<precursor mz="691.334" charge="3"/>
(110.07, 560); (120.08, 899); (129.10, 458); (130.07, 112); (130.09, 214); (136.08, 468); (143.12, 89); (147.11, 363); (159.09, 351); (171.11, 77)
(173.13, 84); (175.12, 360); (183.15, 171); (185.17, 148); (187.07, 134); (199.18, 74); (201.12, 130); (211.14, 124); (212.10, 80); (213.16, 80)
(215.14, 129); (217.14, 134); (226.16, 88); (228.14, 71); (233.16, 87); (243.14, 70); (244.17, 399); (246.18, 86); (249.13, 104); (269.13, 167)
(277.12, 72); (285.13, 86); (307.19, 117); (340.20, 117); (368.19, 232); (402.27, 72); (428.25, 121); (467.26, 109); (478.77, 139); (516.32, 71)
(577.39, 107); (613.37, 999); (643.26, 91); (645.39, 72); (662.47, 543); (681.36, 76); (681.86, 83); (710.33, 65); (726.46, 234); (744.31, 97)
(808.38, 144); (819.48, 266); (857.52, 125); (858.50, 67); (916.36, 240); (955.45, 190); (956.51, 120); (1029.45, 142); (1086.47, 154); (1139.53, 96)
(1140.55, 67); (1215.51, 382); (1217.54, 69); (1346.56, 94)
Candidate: DGWFHTGDIGEMLPNGVVK, very high, 99%
PTMs: none
Monoisotopic mass: 2070.9833 Da
Intensity explained: 58%
Bonds covered: 13 of 18
Order not shown by the fragments: D1-H5, G7-D8
Interpreted peaks:
| m/z | ion |
|---|---|
| 147.11 | y1+ |
| 246.18 | y2+ |
| 173.13 | y3++ |
| 402.27 | y4+ |
| 516.32 | y5+ |
| 613.37 | y6+ |
| 307.19 | y6++ |
| 726.46 | y7+ |
| 643.26 | b5+ |
| 744.31 | b6+ |
| 916.36 | b8+ |
| 1029.45 | b9+ |
| 1086.47 | b10+ |
| 1215.51 | b11+ |
| 1346.56 | b12+ |
| 129.10 | y1-H2O+ |
| 130.09 | y1-NH3+ |
| 143.12 | internal IG-CO |
| 171.11 | internal IG |
| 183.15 | internal LP-CO |
| 187.07 | internal GE |
| 211.14 | internal LP |
| 212.10 | internal PN |
| 269.13 | internal PNG |
| 285.13 | internal FH |
| 368.19 | internal PNGV |
| 467.26 | internal PNGVV |
| 110.07 | immonium H |
| 120.08 | immonium F |
| 159.09 | immonium W |

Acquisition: Digestion enzyme: trypsin. Ions fragmented via HCD.